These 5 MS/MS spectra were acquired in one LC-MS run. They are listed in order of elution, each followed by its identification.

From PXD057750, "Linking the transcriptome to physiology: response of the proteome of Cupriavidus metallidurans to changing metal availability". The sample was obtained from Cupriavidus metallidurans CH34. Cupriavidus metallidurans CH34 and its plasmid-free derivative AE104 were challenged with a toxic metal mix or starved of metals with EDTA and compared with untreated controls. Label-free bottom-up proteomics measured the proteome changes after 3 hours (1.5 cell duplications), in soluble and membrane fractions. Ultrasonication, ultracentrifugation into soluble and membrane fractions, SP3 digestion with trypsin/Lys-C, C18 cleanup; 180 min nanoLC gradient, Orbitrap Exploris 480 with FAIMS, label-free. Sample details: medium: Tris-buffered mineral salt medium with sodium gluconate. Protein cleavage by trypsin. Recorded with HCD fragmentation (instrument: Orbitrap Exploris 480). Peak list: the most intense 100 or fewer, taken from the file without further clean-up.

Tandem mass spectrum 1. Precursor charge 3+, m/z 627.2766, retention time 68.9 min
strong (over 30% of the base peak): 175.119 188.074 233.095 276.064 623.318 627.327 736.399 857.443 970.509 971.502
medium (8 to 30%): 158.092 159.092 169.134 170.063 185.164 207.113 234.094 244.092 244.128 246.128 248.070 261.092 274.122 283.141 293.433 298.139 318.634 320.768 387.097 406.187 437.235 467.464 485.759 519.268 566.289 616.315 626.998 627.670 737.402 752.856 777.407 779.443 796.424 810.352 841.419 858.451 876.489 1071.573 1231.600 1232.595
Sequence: MEN[Deamidated]C[Carbamidomethyl]IC[Carbamidomethyl]TPHLGYVER
Estimated confidence: 0.90
Modified residues: deamidation on N3, carbamidomethylation on C4 and carbamidomethylation on C6; Share of listed intensity explained: 50%; Stretches of unproven order: M1-E2, C4-I5, Y12-E14
Assigned peaks: 158.09 y1-NH3, 175.12 y1, 233.10 a2, 246.13 C[Carbamidomethyl]I-CO internal, 248.07 N[Deamidated]C[Carbamidomethyl]-CO internal, 261.09 b2, 274.12 C[Carbamidomethyl]I internal, 276.06 N[Deamidated]C[Carbamidomethyl] internal, 437.24 y7 2+, 485.76 y8 2+, 566.29 y4, 623.32 y5, 736.40 y6, 737.40 y6 iso1, 752.86 y12 2+, 970.51 y8, 1071.57 y9, 1231.60 y10, 1232.60 y10 iso1

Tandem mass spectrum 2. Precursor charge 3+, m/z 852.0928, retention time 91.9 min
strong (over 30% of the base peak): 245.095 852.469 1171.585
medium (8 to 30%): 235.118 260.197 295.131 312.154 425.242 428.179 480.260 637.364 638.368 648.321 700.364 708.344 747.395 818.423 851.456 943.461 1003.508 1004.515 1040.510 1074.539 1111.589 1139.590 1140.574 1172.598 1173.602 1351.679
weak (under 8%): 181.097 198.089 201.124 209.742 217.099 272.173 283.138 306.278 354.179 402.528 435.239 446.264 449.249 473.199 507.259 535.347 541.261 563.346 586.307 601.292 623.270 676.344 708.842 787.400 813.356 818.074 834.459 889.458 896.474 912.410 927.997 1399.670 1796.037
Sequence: VKN[Deamidated]GGSGVWGPVPM[Oxidation]PANAAVSDADLK
Estimated confidence: 0.90
Modified residues: deamidation on N3 and oxidation on M14; Share of listed intensity explained: 41%; Stretches of unproven order: V1-G7, W9-G10, P13-M14, S21-D22, A23-D24, L25-K26
Assigned peaks: 260.20 y2, 283.14 PAN internal, 354.18 PANA internal, 446.26 y4, 586.31 y12 2+, 601.29 b7, 648.32 y6, 676.34 y14-CH4SO 2+, 700.36 b8, 708.34 y14 2+, 708.84 y14 2+ iso1, 747.40 y7, 818.42 y8, 889.46 y9, 943.46 b10, 1003.51 y10, 1004.52 y10 iso1, 1040.51 b11, 1074.54 y11, 1111.59 a12, 1139.59 b12, 1171.59 y12, 1172.60 y12 iso1, 1173.60 y12 iso2, 1351.68 y14-CH4SO

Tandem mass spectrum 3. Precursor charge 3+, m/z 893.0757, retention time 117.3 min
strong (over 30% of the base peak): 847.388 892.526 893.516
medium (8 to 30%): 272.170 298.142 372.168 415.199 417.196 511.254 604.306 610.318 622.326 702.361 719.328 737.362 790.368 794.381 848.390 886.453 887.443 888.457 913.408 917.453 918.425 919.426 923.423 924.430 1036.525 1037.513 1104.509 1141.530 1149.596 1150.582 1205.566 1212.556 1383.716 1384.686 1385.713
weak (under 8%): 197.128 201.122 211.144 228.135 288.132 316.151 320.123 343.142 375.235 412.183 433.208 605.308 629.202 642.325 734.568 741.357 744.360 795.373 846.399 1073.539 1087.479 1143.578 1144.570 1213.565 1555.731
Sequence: VPDAQVMGDLDAC[Carbamidomethyl]VTWAGAN[Deamidated]GGDLSR selected as M+1
Estimated confidence: 0.90
Modified residues: carbamidomethylation on C13 and deamidation on N20; Share of listed intensity explained: 34%; Stretches of unproven order: V1-P2, D3-Q5, G8-D9, L10-D11, C13-V14, G21-D23, L24-R26
Assigned peaks: 197.13 b2, 298.14 DLS-H2O internal, 316.15 DLS internal, 375.24 y3, 412.18 PDAQ internal, 415.20 y9-H2O 2+, 511.25 b5, 604.31 y6, 605.31 y6 iso1, 610.32 b6, 719.33 y7, 741.36 b7, 790.37 y8, 847.39 y9, 848.39 y9 iso1, 913.41 b9, 918.43 y10, 919.43 y10 iso1, 1087.48 y11-NH3, 1104.51 y11, 1141.53 b11, 1205.57 y12, 1212.56 b12, 1213.57 b12 iso1

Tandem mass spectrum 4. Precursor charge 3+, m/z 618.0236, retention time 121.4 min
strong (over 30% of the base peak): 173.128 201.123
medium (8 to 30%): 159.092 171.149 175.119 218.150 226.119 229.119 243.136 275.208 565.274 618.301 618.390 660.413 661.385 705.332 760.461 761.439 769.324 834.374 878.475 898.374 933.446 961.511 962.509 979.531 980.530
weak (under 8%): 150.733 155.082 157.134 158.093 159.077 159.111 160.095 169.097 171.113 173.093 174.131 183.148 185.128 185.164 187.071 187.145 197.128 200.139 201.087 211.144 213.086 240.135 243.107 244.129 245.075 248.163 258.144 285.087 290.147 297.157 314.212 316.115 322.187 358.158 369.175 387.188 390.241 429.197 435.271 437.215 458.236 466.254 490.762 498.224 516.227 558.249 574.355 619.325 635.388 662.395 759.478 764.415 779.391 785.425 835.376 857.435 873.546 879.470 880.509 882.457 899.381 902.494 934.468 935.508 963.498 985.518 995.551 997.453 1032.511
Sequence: TVLAHLENTIVSALN[Deamidated]KK
Estimated confidence: 0.95
Modified residues: deamidation on N15; Share of listed intensity explained: 38%; Stretches of unproven order: T1-V2, A4-L6, E7-N8, A13-L14
Assigned peaks: 173.13 a2, 174.13 a2 iso1, 201.12 b2, 240.14 VSA-H2O internal, 258.14 VSA internal, 275.21 y2, 314.21 b3, 322.19 y6-H2O 2+, 387.19 SALN[Deamidated] internal, 390.24 y3, 435.27 LAHL internal, 574.36 y5, 635.39 b6, 661.39 y6, 760.46 y7, 873.55 y8, 878.48 b8, 879.47 b8 iso1, 961.51 b9-H2O, 962.51 b9-H2O iso1, 979.53 b9, 980.53 b9 iso1

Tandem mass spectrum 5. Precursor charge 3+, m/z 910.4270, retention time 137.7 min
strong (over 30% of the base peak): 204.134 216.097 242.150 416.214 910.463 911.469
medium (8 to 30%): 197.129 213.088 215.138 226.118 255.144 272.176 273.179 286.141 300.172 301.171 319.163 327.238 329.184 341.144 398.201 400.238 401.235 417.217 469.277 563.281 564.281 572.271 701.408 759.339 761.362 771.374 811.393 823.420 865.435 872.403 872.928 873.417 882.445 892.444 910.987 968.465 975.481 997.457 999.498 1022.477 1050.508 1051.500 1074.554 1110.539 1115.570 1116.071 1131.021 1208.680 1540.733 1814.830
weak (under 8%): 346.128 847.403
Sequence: ALGLDC[Carbamidomethyl]GPMAGFDADKLN[Deamidated]ATFFPDGK
Estimated confidence: 0.90
Modified residues: carbamidomethylation on C6 and deamidation on N18; Share of listed intensity explained: 42%; Stretches of unproven order: A1-G3, L4-C6, G7-M9, G11-K16, T20-F21, G25-K26
Assigned peaks: 204.13 y2, 213.09 PD internal, 242.15 b3, 286.14 GLD internal, 319.16 y3, 398.20 y4-H2O, 416.21 y4, 417.22 y4 iso1, 563.28 y5, 564.28 y5 iso1, 761.36 y14-H2O 2+, 811.39 y7, 872.40 y16 2+, 882.45 y8, 997.46 y9, 1050.51 y20 2+, 1110.54 y10, 1814.83 y17